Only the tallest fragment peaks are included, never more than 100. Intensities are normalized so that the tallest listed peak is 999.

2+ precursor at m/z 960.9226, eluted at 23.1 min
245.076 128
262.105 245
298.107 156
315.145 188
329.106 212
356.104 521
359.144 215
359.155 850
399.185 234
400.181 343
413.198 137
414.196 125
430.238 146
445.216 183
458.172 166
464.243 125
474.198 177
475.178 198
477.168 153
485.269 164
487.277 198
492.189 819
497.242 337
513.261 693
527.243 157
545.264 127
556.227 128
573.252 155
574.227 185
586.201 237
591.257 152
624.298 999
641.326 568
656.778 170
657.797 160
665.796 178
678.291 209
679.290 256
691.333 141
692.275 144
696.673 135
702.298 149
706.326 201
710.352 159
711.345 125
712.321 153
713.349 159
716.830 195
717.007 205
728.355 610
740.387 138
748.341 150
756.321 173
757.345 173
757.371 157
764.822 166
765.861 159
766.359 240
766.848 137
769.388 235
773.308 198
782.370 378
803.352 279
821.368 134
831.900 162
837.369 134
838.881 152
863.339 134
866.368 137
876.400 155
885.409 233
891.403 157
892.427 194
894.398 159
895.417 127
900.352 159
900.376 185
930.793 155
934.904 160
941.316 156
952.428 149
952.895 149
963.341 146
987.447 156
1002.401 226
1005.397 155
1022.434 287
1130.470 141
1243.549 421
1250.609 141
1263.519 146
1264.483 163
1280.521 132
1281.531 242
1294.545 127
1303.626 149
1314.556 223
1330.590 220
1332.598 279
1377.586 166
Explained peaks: y2 (262.11); y4 (492.19); y5 (591.26); y6 (678.29); y9 (1022.43); y12 (1280.52); b4 (400.18); b5 (513.26); b6 (641.33); b7 (728.36); b12 (1243.55); b13 (1330.59); y2-17 (245.08); y5-18 (573.25); y5-17 (574.23); y9-17 (1005.40); y12-17 (1263.52); b6-17 (624.30); b7-18 (710.35); b7-17 (711.35); a5 (485.27); parent-17(2+) (952.43); int(TEQ) (359.16); int(DNAL) (414.20)
Top candidate: VDNALQSGNSQESVTEQD
Probability: 0.99
Competing matches: none close
PTMs: none; Elemental formula: C75H121N23O36; Neutral mass: 1919.831 Da; Cleavage: one end was not made by the enzyme; Residues whose order the peaks leave open: V1-A4, G8-N9, S10-E12, T15-E16, Q17-D18

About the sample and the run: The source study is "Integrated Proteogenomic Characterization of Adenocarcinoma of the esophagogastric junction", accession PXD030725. The sample was taken from Homo sapiens. Conditions of this sample: material: esophagogastric junction tissue. The peptides result from digestion with trypsin. Which instrument? autoflex.